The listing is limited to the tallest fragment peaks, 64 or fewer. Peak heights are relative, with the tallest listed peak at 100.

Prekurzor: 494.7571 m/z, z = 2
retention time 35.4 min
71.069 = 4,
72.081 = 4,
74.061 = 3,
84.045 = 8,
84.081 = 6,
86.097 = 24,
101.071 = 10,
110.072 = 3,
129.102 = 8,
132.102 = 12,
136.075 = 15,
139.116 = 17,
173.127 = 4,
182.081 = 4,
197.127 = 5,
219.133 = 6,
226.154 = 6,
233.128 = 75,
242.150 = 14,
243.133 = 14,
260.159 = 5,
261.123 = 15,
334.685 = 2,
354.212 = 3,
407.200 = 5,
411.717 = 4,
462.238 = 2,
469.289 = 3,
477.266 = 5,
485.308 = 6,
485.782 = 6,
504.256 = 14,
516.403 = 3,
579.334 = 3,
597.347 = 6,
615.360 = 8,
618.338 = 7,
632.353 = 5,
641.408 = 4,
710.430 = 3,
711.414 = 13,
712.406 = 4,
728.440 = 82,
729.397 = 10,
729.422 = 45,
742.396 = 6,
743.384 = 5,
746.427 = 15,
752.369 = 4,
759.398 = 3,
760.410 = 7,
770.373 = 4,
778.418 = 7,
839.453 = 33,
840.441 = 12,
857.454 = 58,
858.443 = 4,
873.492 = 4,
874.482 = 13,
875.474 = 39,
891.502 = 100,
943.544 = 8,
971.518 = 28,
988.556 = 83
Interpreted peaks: y1 at 132.102 | y2 at 219.133 | y7 at 759.398 | b7 at 770.373 | b4-18^2 at 233.128 | b7-18 at 752.369 | a1 at 74.061 | immonium E-18 at 84.045 | immonium L/I at 86.097 | immonium Q at 101.071
Best hit: TQRPEGTSL
How sure: 85%
Modified residues: none | Chemical formula: C40H69N13O16 | Theoretical neutral mass: 987.4985 Da | Share of listed intensity explained: 16% | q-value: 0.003 | Source protein: Endonuclease 8-like 1 (NEIL1, Q96FI4) | Residues: 337-345 | Neutral mass: 987.500 Da
Another precursor seems to contribute: PYSRPKQL [z=2] - y2 at 260.159 | b2 at 261.123 | y4 at 485.308 | b4 at 504.256 | y5 at 641.408 | y6 at 728.440 | y7 at 891.502

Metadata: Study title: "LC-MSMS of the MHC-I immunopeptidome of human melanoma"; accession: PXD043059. The sample derives from Homo sapiens. Experimental condition: extract: MHC class I immunoprecipitated peptides. Keep in mind that nobody digested this sample with a protease before measuring it. Acquired on orbitrap.